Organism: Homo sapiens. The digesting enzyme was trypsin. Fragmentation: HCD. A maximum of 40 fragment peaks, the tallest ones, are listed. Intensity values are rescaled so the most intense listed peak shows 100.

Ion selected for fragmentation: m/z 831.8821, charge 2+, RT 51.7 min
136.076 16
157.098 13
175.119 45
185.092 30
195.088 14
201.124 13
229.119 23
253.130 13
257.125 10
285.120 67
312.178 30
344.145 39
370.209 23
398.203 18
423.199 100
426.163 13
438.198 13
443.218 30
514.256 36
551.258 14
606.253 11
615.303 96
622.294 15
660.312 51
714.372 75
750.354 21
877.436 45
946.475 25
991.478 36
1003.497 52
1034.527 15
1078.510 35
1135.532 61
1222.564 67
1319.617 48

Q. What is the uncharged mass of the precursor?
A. In daltons, 1661.750, from (m/z − 1.00728) × 2.

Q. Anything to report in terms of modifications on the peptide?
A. Modifications to report: none.

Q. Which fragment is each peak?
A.
175.119	y1
312.178	y2
443.218	y3
514.256	y4
615.303	y5
714.372	y6
877.436	y7
991.478	y8
1078.510	y9
1135.532	y10
1222.564	y11
1319.617	y12
660.312	y12++
229.119	b2
344.145	b3
201.124	a2
157.098	internal PS-CO
185.092	internal PS
606.253	internal PSGSNY
136.076	Y immonium

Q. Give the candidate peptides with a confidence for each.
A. LDDPSGSNYVTAMHR, 99%